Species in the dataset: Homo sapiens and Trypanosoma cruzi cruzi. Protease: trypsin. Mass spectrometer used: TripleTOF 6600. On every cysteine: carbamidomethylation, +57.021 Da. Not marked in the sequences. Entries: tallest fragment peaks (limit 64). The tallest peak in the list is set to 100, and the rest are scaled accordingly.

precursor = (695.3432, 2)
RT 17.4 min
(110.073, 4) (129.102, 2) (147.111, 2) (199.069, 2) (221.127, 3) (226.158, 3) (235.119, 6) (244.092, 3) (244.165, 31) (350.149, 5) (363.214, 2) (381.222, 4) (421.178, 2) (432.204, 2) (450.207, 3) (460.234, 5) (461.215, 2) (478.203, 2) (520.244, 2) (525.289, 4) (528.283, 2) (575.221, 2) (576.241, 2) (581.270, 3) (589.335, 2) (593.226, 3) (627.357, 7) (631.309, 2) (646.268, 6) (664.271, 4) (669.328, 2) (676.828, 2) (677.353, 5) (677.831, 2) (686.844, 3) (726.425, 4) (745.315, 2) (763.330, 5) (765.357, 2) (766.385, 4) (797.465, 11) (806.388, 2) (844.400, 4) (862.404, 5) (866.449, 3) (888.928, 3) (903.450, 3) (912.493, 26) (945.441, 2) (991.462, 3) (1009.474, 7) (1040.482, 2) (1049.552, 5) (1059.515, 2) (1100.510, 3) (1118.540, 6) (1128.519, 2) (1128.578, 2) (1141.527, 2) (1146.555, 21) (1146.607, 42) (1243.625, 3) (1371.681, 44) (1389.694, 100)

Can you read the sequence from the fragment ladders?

With m/z 695.3432 and charge 2+, the precursor has a neutral mass of 1388.672 Da.

y series (read from the C-terminus; start 19.018, water plus a proton):
y1 147.111: +128.093 = K
y2 244.165: +97.054 = P
y3 381.222: +137.057 = H
y4 528.283: +147.061 = F
y5 627.357: +99.074 = V
y6 726.425: +99.068 = V
y7 797.465: +71.040 = A
y8 912.493: +115.028 = D
y9 1049.552: +137.059 = H
y10 1146.607: +97.055 = P
Delta (MH+ - last y): 243.07 = a gap that fits D + Q, or E + N (order open)

The b ions, taken from the N-terminus, build up from a proton (1.007):
b2 244.092: +243.085 = a gap that fits D + Q, or E + N, or G + W (order open)
b4 478.203: +234.111 = a gap that fits A + Y, or F + S, or H + P (order open)
b5 593.226: +115.023 = D
b6 664.271: +71.045 = A
b7 763.330: +99.059 = V
b8 862.404: +99.074 = V
b9 1009.474: +147.070 = F
What is left from the last b ion to MH+ less water: 362.19 = a stretch of undetermined residues

That gives [243.085]PHDAVVFHPK; these steps do not settle the rest.

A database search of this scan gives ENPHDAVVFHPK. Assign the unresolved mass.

- EN: calculated 243.086, observed 243.085
Whole peptide: calculated 1388.684 Da, measured 1388.672.

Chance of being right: 0.90
Peaks accounted for: 110.073: imm. H, 129.102: y1-H2O, 147.111: y1, 235.119: internal PH, 244.092: b2, 244.165: y2, 363.214: y3-H2O, 381.222: y3, 450.207: a4, 478.203: b4, 525.289: y9^2, 528.283: y4, 575.221: b5-H2O, 593.226: b5, 627.357: y5, 646.268: b6-H2O, 664.271: b6, 686.844: precursor-NH3^2, 726.425: y6, 745.315: b7-H2O, 763.330: b7, 797.465: y7, 844.400: b8-H2O, 862.404: b8, 912.493: y8, 991.462: b9-H2O, 1009.474: b9, 1049.552: y9, 1118.540: a10, 1128.519: b10-H2O, 1128.578: y10-H2O, 1146.555: b10, 1146.607: y10, 1243.625: y11-NH3, 1389.694: precursor